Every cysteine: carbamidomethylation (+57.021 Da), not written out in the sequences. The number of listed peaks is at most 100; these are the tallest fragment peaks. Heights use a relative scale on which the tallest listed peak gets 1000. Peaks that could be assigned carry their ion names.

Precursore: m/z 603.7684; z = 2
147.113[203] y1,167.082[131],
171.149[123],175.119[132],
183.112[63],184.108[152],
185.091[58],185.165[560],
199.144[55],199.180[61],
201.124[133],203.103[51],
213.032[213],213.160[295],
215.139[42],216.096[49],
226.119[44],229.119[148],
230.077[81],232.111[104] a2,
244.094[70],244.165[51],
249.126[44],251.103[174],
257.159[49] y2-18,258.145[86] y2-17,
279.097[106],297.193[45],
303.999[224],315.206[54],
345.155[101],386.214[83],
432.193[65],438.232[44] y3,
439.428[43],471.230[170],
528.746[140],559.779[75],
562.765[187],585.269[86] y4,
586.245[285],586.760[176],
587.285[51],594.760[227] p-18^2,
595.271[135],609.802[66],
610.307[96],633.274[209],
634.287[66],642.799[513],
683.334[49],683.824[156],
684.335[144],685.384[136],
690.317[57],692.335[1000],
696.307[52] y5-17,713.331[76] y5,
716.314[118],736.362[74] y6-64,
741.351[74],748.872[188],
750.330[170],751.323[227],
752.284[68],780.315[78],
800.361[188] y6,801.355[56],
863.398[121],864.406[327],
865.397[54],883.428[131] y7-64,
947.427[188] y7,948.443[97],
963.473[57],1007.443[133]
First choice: QMFSQM(ox)YQK (90%)
PTMs: oxidation on M6
Elemental formula: C52H79N13O16S2
Monoisotopic mass: 1205.5209 Da
Precursor error: +1.1 ppm
Intensity explained: 14%
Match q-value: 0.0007
Protein: Annexin A7 (ANXA7, P20072)
Position in protein: 431-439
Species: Bos taurus
Order not fixed by the main ion series: Q1-M2, Y7-Q8

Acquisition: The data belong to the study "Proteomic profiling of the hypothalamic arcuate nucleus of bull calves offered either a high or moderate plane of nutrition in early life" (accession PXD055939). This one is from Bos taurus. Digested with trypsin. Instrument: Q Exactive HF; fragmentation: HCD.